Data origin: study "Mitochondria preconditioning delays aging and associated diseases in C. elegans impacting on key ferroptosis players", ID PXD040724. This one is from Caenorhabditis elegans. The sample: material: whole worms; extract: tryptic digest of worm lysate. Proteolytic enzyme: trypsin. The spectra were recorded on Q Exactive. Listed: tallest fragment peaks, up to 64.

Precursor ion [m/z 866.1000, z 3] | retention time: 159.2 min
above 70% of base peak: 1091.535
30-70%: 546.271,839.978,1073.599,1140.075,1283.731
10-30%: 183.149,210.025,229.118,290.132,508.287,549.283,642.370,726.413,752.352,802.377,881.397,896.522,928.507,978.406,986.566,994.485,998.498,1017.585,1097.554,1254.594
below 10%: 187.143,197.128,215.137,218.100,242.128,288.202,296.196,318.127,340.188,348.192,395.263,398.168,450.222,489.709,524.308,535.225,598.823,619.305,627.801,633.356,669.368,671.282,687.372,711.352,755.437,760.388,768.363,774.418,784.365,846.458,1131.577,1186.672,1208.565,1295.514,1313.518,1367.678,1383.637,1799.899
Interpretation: WMPNADHSSWTPLSFISEHLLK, 0.90
Monoisotopic mass: 2595.2580 Da
Precursor mass error: +7.8 ppm
Explained intensity: 39%
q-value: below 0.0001
Taxon: Caenorhabditis elegans
Order not shown by the fragments: W1-M2, N4-T11, F15-I16, S17-H19, L20-K22
Annotation:
187.143: y3++
290.132: a2
318.127: b2
348.192: int. LSF
398.168: int. PNAD
535.225: int. PNADH
633.356: y11-H2O++
642.370: y11++
726.413: y6
760.388: y20+++
986.566: y8
1073.599: y9
1091.535: y19++
1131.577: y20-NH3++
1140.075: y20++
1186.672: y10
1283.731: y11
1295.514: b11-H2O
1313.518: b11